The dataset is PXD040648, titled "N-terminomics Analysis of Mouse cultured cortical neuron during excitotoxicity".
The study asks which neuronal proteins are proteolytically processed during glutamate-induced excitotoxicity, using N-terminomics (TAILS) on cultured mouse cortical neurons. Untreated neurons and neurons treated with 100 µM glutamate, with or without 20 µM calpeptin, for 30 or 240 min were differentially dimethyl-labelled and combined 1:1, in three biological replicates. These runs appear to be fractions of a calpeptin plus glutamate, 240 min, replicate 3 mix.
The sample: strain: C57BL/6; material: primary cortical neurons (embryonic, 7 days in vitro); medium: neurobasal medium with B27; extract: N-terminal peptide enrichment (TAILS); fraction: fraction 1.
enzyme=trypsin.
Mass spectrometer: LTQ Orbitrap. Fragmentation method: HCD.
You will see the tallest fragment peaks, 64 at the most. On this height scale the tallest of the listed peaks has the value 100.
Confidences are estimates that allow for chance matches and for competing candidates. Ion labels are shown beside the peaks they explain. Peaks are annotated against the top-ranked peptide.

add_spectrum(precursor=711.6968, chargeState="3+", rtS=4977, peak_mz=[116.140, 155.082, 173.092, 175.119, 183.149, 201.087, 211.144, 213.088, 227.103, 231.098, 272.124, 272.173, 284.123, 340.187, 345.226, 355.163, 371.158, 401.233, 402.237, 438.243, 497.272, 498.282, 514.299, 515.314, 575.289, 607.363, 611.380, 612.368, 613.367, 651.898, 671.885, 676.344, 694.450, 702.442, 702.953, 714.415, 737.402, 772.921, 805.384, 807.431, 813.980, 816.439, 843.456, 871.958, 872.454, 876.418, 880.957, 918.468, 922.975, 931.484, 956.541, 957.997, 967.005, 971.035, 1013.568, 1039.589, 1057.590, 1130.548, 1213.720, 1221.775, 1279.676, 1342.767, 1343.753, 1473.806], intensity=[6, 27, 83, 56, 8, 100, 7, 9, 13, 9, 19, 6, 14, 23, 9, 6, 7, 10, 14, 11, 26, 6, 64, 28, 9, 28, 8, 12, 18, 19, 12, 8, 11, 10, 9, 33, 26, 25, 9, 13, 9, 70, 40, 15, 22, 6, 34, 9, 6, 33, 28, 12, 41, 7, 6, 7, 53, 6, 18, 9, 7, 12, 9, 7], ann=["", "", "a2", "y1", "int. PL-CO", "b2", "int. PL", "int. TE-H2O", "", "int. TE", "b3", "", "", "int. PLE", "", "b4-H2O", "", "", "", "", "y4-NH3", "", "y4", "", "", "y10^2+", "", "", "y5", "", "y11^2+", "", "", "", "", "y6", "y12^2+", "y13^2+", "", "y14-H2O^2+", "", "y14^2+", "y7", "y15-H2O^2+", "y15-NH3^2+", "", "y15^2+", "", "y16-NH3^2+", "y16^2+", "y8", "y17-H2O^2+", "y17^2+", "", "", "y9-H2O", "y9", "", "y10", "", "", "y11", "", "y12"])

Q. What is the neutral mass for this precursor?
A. 2132.069 Da, found by subtracting 1.00728 from the m/z and multiplying the difference by 3.

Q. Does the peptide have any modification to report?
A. Yes, report dimethylation on K10.

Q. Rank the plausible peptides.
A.
1. AEATESAMEK[Dimethyl]TLETVPLER (probable)

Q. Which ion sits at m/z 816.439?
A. m/z 816.439 is identified as y14^2+, representing the last 14 residues (SAMEKTLETVPLER), charge 2+.

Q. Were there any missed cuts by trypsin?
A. The peptide contains none.

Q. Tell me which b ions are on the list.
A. b2 and b3.

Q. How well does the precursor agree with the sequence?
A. Theoretical m/z 711.6963; mass error +0.7 ppm.